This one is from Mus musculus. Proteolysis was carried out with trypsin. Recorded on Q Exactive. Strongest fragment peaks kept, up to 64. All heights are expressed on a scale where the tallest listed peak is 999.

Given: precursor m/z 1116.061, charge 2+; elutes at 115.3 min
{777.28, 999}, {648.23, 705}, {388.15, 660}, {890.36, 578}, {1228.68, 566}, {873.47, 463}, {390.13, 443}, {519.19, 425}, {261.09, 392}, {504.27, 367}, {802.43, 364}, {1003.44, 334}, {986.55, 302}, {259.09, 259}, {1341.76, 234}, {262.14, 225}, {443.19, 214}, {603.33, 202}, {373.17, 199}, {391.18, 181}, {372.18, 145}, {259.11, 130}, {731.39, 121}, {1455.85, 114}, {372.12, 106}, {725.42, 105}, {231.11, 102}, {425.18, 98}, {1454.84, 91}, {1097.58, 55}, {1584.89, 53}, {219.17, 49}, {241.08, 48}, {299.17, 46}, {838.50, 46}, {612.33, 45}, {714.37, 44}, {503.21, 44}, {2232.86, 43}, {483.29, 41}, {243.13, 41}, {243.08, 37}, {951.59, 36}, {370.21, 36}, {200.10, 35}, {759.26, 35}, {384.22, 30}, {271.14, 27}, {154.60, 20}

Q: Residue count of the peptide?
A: Its length is 19 residues.

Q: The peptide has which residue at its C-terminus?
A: Residue: lysine (K).

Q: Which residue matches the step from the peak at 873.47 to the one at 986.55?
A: The two peaks differ by 113.08; this matches leucine or isoleucine (L/I), residue mass 113.08.

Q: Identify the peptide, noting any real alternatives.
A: [-17.0265]-QFEMEELILELAAQVLEDK
ID confidence: high, 99%

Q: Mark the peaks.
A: 200.10 -> internal AQ | 231.11 -> a2+ | 241.08 -> internal EE-H2O | 243.08 -> internal EM-H2O | 243.13 -> internal EL | 259.09 -> internal EE | 259.11 -> b2+ | 261.09 -> internal EM | 262.14 -> y2+ | 271.14 -> internal AAQ | 299.17 -> internal AQV | 370.21 -> internal AAQV | 372.12 -> internal EME-H2O | 372.18 -> internal EEL | 373.17 -> y3-H2O+ | 384.22 -> internal LAAQ | 388.15 -> b3+ | 390.13 -> internal EME | 391.18 -> y3+ | 503.21 -> internal MEEL | 504.27 -> y4+ | 519.19 -> b4+ | 603.33 -> y5+ | 648.23 -> b5+ | 714.37 -> y6-NH3+ | 731.39 -> y6+ | 759.26 -> b6-H2O+ | 777.28 -> b6+ | 802.43 -> y7+ | 873.47 -> y8+ | 890.36 -> b7+ | 986.55 -> y9+ | 1003.44 -> b8+ | 1097.58 -> y10-H2O+ | 1228.68 -> y11+ | 1341.76 -> y12+ | 1454.84 -> y13+ | 1455.85 -> y13+ M+1

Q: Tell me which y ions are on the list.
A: y2, y3, y4, y5, y6, y7, y8, y9, y11, y12 and y13.

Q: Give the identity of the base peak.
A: You are looking at b6+ at m/z 777.28, which corresponds to the first 6 residues (QFEMEE), charge 1+.

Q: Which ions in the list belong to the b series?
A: b2, b3, b4, b5, b6, b7 and b8.